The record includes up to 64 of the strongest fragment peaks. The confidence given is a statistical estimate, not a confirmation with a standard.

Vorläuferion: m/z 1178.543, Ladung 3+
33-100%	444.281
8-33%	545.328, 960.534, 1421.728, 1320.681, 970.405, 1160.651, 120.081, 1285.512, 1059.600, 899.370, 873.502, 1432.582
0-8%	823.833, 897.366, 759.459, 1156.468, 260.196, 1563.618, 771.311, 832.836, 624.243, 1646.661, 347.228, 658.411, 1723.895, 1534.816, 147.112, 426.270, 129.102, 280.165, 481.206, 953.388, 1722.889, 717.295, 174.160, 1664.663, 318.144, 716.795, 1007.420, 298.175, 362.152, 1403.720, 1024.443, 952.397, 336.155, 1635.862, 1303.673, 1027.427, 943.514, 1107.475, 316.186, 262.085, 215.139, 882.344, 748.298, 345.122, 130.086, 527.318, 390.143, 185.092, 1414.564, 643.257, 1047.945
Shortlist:
  YATC[+57.0215]QFQAGEEFMTFSTLTC[+57.0215]TVSNTLTPSIK	0.99
Formula: C154H237N37O52S3
Calculated mass: 3532.6200 Da
Bond coverage: 27 of 30
Species: Candida albicans
Measured neutral mass: 3532.607 Da
Peak identities:
y1 147.112
y2 260.196
y3 347.228
y4 444.281
y5 545.328
y6 658.411
y7 759.459
y8 873.502
y9 960.534
y10 1059.600
y11 1160.651
y12 1320.681
y13 1421.728
y14 1534.816
y15 1635.862
y16 1722.889
b3 336.155
b5 624.243
b6 771.311
b7 899.370
b8 970.405
b9 1027.427
b10 1156.468
b11 1285.512
b12 1432.582
b13 1563.618
b14 1664.663
y1-H2O 129.102
y1-NH3 130.086
y4-H2O 426.270
y5-H2O 527.318
y9-NH3 943.514
y13-H2O 1403.720
b3-H2O 318.144
b7-NH3 882.344
b8-H2O 952.397
b8-NH3 953.388
b12-H2O 1414.564
b14-H2O 1646.661
PS internal 185.092
TL internal 215.139
TC[+57.0215] internal 262.085
PSI-H2O internal 280.165
PSI internal 298.175
TLT internal 316.186
TC[+57.0215]Q internal 390.143
Imm-F 120.081
y16+i 1723.895

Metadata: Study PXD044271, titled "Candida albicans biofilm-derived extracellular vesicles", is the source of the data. This one is from Candida albicans. Proteomic identification of proteins carried by extracellular vesicles isolated from 48-h biofilms of Candida albicans, used to study the vesicles' roles in caspofungin tolerance, biofilm detachment and proteolytic activity. The deposited run covers vesicles from strain SC5314. Experimental condition: strain: SC5314; material: biofilm-derived extracellular vesicles; medium: RPMI 1640 with HEPES; time: 48 h biofilm growth. The digestion used trypsin. Instrument used: Q Exactive HF.